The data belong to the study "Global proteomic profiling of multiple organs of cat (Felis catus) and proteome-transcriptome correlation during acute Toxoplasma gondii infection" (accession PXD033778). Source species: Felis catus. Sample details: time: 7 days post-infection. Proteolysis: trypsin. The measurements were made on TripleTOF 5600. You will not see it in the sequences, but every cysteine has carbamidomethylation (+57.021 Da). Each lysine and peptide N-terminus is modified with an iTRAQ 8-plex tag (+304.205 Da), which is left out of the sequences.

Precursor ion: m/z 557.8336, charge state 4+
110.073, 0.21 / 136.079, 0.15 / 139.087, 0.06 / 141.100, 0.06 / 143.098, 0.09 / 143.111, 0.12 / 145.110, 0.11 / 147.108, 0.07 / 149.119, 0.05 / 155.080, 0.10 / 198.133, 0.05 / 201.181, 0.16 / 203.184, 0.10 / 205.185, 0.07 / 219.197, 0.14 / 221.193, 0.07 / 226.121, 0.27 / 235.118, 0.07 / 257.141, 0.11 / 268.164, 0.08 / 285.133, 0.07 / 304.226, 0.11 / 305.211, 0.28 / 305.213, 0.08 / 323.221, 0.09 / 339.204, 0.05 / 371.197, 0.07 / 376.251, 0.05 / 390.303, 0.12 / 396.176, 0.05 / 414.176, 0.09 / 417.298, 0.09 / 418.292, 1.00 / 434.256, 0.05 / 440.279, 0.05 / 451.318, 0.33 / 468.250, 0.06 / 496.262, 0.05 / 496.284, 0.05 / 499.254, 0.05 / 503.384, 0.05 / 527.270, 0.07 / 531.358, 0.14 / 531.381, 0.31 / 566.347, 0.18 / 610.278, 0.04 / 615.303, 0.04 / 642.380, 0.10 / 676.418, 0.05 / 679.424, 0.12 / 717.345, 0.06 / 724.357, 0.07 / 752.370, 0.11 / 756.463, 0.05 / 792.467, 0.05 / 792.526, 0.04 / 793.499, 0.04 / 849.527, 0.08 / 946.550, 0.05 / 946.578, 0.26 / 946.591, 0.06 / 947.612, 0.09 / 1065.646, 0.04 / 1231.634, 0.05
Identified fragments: 418.29: b1 | 451.32: y1 | 531.38: b2 | 110.07: H immonium | 566.35: y2 | 679.42: y3 | 390.30: a1 | 752.37: PQLEFH internal | 414.18: EFH internal | 268.16: PGL internal | 849.53: y5 | 305.21: cleaved tag | 946.59: y6 | 339.20: LPQ internal | 503.38: a2 | 1065.65: y7-H2O | 792.53: y4
Call: LLPQLEFHPGLLDK, probability 99%
PTMs: only the fixed ones
Elemental formula: C91[13C]14H170N24[15N]2O26
Calculated mass: 2227.3190 Da
Mass error: -6.1 ppm
Share of listed intensity explained: 42%
Cleavages seen: 8 of 13
Order not fixed by the main ion series: P3-H8